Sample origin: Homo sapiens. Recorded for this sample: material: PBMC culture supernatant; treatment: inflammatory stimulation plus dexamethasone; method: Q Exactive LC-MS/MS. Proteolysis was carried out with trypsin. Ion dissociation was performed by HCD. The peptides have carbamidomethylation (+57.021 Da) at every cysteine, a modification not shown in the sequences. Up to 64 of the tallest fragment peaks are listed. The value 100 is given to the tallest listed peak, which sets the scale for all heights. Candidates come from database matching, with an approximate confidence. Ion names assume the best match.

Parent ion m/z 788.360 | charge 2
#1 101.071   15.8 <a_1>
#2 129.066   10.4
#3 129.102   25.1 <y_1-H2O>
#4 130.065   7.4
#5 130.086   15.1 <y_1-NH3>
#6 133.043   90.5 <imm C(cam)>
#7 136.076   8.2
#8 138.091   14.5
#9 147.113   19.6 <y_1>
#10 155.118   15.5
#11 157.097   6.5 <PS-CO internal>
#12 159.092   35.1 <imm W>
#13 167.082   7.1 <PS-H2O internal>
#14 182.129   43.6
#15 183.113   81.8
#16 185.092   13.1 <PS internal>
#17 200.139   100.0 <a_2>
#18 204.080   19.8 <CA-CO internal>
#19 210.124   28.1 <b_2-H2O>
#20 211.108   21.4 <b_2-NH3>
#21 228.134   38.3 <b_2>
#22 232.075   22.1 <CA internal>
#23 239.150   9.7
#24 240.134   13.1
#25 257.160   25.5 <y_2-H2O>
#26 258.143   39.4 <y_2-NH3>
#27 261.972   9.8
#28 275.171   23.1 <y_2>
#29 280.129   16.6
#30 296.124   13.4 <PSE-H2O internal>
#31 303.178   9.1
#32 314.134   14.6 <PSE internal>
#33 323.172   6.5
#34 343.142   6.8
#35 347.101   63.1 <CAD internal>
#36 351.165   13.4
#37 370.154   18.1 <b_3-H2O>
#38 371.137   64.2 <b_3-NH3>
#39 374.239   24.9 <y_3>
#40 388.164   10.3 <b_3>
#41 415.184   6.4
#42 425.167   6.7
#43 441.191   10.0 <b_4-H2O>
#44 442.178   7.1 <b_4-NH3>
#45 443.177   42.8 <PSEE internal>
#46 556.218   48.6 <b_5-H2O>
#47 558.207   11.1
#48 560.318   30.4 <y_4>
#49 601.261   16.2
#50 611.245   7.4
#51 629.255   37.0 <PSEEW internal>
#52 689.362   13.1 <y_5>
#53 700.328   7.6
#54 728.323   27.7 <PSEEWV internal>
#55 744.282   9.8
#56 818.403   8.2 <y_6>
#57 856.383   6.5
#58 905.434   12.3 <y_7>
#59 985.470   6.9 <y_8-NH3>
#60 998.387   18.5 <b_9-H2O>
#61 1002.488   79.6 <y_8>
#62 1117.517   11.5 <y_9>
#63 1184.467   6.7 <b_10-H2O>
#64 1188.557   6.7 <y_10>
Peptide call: QVCADPSEEWVQK, almost certain, 99%
Modified residues: only the fixed ones
Chemical formula: C67H102N18O24S
Monoisotopic mass: 1574.7035 Da
Matched intensity: 77%
Residues whose order the peaks leave open: Q1-V2